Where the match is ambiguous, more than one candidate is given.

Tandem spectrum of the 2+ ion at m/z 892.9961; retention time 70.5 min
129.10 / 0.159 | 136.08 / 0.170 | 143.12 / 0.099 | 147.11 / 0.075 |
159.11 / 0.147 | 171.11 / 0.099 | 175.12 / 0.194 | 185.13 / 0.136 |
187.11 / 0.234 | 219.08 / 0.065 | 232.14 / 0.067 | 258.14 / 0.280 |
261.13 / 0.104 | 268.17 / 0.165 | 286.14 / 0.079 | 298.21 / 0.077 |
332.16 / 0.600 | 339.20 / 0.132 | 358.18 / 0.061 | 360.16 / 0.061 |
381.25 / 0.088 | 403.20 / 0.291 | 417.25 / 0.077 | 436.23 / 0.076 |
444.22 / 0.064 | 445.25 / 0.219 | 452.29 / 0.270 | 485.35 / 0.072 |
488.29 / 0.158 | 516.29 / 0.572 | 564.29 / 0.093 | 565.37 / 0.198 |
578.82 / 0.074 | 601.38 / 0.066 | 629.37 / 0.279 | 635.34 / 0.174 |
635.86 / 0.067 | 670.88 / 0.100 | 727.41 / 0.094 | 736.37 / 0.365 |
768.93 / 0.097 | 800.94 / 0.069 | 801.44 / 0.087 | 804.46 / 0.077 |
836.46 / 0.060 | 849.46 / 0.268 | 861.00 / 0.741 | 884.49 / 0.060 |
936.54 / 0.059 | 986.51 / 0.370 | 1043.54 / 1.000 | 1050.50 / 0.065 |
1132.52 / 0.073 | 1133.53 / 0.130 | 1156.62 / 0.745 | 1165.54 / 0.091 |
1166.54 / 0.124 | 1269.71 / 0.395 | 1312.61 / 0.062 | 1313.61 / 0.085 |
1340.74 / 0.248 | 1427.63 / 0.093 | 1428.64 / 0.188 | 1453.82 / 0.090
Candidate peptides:
1. IAM[Oxidation]LAILGHITAQNFR - 99%
Modifications: oxidation on M3 | Calculated mass: 1783.9767 Da | Intensity explained: 76% | Source protein: Light harvesting complex protein (LHCP24, D7FIR0) | Protein positions: 87-102 | Protein's organism: Ectocarpus siliculosus | Stretches of unproven order: T11-A12, N14-F15
Fragment annotation: y1 +R = 175.12, y3 +NF = 436.23, y4 +Q = 564.29, y6 +TA = 736.37, y7 +I = 849.46, y8 +H = 986.51, y9 +G = 1043.54, y10 +L = 1156.62, y10(2+) = 578.82, y11 +I = 1269.71, y12 +A = 1340.74, y12(2+) = 670.88, y13 +L = 1453.82, y13(2+) = 727.41, y14(2+) +M[Oxidation] = 800.94, y15(2+) +A = 836.46, b2 +IA = 185.13, b3 +M[Oxidation] = 332.16, b4 +L = 445.25, b5 +A = 516.29, b6 +I = 629.37, b9 +LGH = 936.54, y14-CH4SO(2+) = 768.93, y15-CH4SO(2+) = 804.46, b3-CH4SO = 268.17, b4-CH4SO = 381.25, b5-CH4SO = 452.29, b6-CH4SO = 565.37, a4 = 417.25, a5 = 488.29, a6 = 601.38, precursor-CH4SO(2+) = 861.00, int. LG-CO = 143.12, int. LG = 171.11, int. AM[Oxidation] = 219.08, int. M[Oxidation]L = 261.13, int. LAI = 298.21, int. AM[Oxidation]LA = 403.20, y14(2+) isotope = 801.44

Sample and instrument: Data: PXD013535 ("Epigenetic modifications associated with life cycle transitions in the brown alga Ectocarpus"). Material from Ectocarpus siliculosus was analysed. Sample conditions: strain: Ec32; material: histones from isolated nuclei; extract: acid-extracted histones, SDS-PAGE gel band, protease digest. Proteolytic enzyme: trypsin. Measured on Q Exactive HF-X (HCD).